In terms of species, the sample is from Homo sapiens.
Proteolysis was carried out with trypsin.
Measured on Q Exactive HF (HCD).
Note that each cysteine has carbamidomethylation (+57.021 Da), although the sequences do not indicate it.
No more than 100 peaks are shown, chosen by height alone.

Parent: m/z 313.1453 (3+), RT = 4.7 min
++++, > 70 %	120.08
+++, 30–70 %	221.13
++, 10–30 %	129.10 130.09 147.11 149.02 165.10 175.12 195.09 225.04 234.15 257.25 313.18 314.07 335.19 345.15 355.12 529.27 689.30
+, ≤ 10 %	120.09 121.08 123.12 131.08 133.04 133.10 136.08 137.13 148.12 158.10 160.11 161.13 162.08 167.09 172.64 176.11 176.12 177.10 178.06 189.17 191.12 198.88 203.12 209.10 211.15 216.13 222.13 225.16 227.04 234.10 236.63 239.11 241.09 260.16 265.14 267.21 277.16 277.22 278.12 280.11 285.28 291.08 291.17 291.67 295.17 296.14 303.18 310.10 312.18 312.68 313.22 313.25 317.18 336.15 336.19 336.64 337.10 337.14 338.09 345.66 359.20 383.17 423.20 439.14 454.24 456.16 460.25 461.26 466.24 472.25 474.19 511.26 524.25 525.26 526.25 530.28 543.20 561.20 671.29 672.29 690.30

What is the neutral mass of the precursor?
(m/z − 1.00728) × 3 = 936.414 Da.

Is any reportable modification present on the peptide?
Modifications to report: none.

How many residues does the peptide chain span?
Residues: 8.

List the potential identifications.
TFCGHTSK (99%)

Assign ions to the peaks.
120.08 immonium F, 121.08 immonium F isotope, 129.10 y1-18, 130.09 y1-17, 133.04 immonium C(cam), 147.11 y1, 148.12 y1 isotope, 167.09 internal GH-28, 195.09 internal GH, 216.13 y2-18, 221.13 a2, 222.13 a2 isotope, 234.15 y2, 236.63 y4^2+, 239.11 internal HT, 265.14 y5^2+, 278.12 internal GHT-18, 296.14 internal GHT, 317.18 y3-18, 335.19 y3, 336.15 y6-18^2+, 336.19 y3 isotope, 336.64 y6-17^2+, 337.14 y6-17^2+ isotope, 345.15 y6^2+, 345.66 y6^2+ isotope, 355.12 internal CGH, 383.17 internal GHTS, 454.24 y4-18, 456.16 internal CGHT, 472.25 y4, 511.26 y5-18, 529.27 y5, 530.28 y5 isotope, 671.29 y6-18, 689.30 y6, 690.30 y6 isotope

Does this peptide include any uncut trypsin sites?
Missed cleavages: none.

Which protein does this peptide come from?
Complement C1q subcomponent subunit C (C1QC, P02747), residues 191 to 198.